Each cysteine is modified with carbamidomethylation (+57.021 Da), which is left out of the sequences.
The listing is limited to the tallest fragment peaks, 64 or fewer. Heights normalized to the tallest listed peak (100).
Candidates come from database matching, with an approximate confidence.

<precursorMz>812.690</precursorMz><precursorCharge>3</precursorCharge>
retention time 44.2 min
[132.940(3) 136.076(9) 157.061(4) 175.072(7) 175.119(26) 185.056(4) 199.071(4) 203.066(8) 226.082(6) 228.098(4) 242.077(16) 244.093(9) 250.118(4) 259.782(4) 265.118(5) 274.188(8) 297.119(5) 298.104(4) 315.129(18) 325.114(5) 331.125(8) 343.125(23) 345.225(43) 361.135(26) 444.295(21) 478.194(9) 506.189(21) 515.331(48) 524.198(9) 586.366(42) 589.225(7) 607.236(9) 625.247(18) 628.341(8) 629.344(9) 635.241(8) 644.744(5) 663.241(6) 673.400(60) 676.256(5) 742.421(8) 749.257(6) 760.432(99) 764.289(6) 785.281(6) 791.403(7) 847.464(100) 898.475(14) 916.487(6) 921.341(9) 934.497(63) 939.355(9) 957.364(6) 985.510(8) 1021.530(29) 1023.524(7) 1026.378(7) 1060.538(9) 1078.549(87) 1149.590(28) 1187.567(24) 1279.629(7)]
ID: DSGTYTCTASNEAGSSSSSAAVAVR
Conf.: 99%
Modifications: only the fixed ones; Cleavages seen: 19 of 24; Organism: Mus musculus; Order taken from the database: D1-S2, G3-T4, T8-A9, S10-E12
Fragment ions: {"imm Y": 136.076, "a2": 175.072, "y1": 175.119, "b2-H2O": 185.056, "b2": 203.066, "internal NE-H2O": 226.082, "b3-H2O": 242.077, "internal NE": 244.093, "internal TY": 265.118, "y2": 274.188, "internal NEA-H2O": 297.119, "internal NEA": 315.129, "internal SNE": 331.125, "b4-H2O": 343.125, "y3": 345.225, "b4": 361.135, "y4": 444.295, "b5-H2O": 506.189, "y5": 515.331, "b5": 524.198, "y6": 586.366, "b6-H2O": 607.236, "b6": 625.247, "y7": 673.400, "y8-H2O": 742.421, "y8": 760.432, "b7": 785.281, "y9": 847.464, "y10-H2O": 916.487, "y10": 934.497, "b9-H2O": 939.355, "b9": 957.364, "y11": 1021.530, "b10-H2O": 1026.378, "y12-H2O": 1060.538, "y12": 1078.549, "y13": 1149.590}

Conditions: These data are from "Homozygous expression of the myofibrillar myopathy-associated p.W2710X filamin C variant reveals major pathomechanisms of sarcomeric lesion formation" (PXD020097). Biological source: Mus musculus. The study examines homozygous knock-in mice carrying the myofibrillar myopathy-associated filamin C p.W2711X truncation to uncover mechanisms of sarcomeric lesion formation. Type I and type II fibers were laser-microdissected from soleus muscle of homozygous and wild-type mice and compared by label-free spectral-counting proteomics. Sample conditions: material: soleus muscle fiber sarcoplasm, laser-microdissected; extract: tryptic digest. Digestion: trypsin. Spectrometer: Q Exactive.